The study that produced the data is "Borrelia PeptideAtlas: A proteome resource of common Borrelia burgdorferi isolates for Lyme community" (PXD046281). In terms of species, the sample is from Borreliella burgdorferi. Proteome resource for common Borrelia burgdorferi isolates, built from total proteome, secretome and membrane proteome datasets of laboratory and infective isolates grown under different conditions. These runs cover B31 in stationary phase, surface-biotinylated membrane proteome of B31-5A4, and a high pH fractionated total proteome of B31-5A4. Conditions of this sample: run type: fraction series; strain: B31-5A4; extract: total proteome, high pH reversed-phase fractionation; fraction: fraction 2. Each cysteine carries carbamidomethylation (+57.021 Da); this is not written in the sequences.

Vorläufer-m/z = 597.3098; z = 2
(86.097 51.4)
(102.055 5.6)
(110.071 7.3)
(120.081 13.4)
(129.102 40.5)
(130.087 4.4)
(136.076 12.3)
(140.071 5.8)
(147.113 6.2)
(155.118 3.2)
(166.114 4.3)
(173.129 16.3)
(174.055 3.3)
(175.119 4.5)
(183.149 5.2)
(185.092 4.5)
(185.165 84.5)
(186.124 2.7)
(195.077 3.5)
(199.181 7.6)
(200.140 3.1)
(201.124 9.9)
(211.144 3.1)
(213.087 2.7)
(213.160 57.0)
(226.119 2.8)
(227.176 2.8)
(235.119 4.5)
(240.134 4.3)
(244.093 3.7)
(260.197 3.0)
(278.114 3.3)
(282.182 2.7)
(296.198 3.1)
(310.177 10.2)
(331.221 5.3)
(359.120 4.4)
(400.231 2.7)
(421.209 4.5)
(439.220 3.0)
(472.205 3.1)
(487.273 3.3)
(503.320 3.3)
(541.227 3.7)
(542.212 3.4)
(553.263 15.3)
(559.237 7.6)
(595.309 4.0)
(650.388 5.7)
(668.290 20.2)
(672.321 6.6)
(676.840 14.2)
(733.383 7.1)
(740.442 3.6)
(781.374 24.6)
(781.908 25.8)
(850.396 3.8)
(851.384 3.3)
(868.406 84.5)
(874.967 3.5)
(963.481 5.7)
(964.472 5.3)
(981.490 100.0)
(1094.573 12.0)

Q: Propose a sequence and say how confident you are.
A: (+42.01)-GLVTEDGGLYK
Est. probability: 0.90
Runners-up: none

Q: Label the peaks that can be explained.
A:
- 86.097: imm(L/I)
- 102.055: imm(E)
- 129.102: y1-18
- 130.087: y1-17
- 136.076: imm(Y)
- 147.113: y1
- 310.177: y2
- 359.120: int. EDGG
- 781.374: y7
- 963.481: y9-18
- 964.472: y9-17
- 981.490: y9
- 1094.573: y10

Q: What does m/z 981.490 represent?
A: The ion observed at m/z 981.490 is y9. It represents the last 9 residues (VTEDGGLYK), charge 1+.

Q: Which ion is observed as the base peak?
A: The m/z 981.490 peak is y9, meaning the last 9 residues (VTEDGGLYK), charge 1+.

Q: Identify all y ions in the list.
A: y1, y2, y7, y9 and y10.

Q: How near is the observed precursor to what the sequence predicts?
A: Against the calculated m/z of 597.3061, the error is +6.3 ppm.